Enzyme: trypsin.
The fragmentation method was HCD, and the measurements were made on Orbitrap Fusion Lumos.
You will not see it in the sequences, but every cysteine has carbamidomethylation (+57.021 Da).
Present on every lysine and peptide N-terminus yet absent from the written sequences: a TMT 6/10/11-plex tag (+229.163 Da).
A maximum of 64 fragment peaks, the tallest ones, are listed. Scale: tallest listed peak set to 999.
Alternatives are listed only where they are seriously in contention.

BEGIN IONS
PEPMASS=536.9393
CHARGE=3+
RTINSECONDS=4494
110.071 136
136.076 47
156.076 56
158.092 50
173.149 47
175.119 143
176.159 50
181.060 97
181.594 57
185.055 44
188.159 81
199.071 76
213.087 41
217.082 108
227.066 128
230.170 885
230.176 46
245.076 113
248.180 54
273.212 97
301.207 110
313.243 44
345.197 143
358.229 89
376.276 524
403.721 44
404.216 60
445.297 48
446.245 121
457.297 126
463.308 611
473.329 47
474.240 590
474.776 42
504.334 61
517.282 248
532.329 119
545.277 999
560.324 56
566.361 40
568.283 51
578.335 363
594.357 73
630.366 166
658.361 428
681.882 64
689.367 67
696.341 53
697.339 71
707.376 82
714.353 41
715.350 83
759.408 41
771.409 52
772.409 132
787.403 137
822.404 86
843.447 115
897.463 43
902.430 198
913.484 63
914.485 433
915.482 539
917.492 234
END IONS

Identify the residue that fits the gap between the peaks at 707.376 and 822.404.
The distance between the peaks is 115.028, which fits the residue mass of aspartate (D), 115.027.

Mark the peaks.
* 376.276 = y1
* 463.308 = y2
* 578.335 = y3
* 707.376 = y4
* 822.404 = y5
* 568.283 = y8^2+
* 345.197 = b1
* 474.240 = b2
* 545.277 = b3
* 658.361 = b4
* 787.403 = b5
* 902.430 = b6
* 445.297 = y2-H2O
* 560.324 = y3-H2O
* 689.367 = y4-H2O
* 446.245 = a2
* 517.282 = a3
* 630.366 = a4
* 759.408 = a5
* 217.082 = internal-ED-CO
* 227.066 = internal-ED-H2O
* 245.076 = internal-ED
* 230.170 = intact tag

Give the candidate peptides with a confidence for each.
DEALEDEDSK (confidence 0.99)

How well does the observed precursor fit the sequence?
The deviation from the calculated m/z of 536.9383 is +1.8 ppm.

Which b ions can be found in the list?
b1, b2, b3, b4, b5 and b6.

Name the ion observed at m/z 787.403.
m/z 787.403 is labelled b5, which refers to the first 5 residues (DEALE), charge 1+.